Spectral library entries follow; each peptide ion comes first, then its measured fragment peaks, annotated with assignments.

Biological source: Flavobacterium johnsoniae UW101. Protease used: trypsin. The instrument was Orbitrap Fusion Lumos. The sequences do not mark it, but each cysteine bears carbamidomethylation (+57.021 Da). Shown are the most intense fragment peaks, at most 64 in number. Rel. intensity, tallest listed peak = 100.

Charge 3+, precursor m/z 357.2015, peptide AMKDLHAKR
104.0526	8	imm(M)
104.2161	7	?
107.9069	7	?
110.0707	33	imm(H)
126.8283	11	?
127.0859	100	?
129.1016	97	?
133.7980	8	?
134.6820	8	?
158.0822	9	?
158.0924	11	y1-NH3
158.1007	9	?
175.0893	32	a2
175.1184	52	y1
178.2084	19	?
191.3447	11	?
196.4113	11	?
209.1026	15	int HA
243.6842	12	?
244.9885	10	?
252.1504	10	?
256.1579	36	y4 2+
276.8379	10	?
303.2134	14	y2
312.7007	19	y5 2+
374.2501	67	y3
425.1183	12	?
426.4090	11	?
448.6236	12	?
511.3080	48	y4
543.5587	13	?
624.3926	34	y5
632.5410	13	?
739.4191	55	y6
845.6887	14	?
905.2781	13	?
961.6769	12	?
1007.4304	14	?
Conf.: 99%